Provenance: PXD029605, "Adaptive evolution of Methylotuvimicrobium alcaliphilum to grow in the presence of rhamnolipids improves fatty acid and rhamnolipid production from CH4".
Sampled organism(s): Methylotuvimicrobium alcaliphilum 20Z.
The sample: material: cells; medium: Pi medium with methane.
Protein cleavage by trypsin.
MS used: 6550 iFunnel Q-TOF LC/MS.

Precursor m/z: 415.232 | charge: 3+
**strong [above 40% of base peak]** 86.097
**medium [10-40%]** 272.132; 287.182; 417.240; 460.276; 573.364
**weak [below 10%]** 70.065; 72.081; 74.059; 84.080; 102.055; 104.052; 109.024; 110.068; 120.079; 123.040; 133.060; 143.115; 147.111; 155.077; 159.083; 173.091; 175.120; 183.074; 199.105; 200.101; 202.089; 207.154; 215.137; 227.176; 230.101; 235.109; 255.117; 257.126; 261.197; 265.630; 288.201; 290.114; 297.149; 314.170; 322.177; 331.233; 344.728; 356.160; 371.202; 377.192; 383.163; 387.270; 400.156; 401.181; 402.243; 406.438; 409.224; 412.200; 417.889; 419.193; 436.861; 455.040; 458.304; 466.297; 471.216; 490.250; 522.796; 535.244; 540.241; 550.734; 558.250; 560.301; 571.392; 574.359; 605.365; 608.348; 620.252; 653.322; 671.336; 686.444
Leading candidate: AQAEASLIEAIK
Confidence in the match: 0.99
Modified residues: none | Formula: C54H94N14O19 | Bonds covered: 7 of 11 | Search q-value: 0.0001 | Species: Methylotuvimicrobium alcaliphilum | Order not shown by the fragments: A1-Q2, A3-A5, A10-I11
Matched peaks:
- 74.059: y1^2
- 84.080: immonium K-NH3
- 86.097: immonium L/I
- 102.055: immonium E
- 147.111: y1
- 183.074: b2-NH3
- 200.101: b2
- 227.176: internal LI
- 287.182: y5^2
- 314.170: internal IEA
- 331.233: y3
- 383.163: b4-NH3
- 409.224: precursor-H2O^3
- 460.276: y4
- 471.216: b5
- 522.796: y10^2
- 540.241: b6-H2O
- 558.250: b6
- 573.364: y5
- 653.322: b7-H2O
- 671.336: b7
- 686.444: y6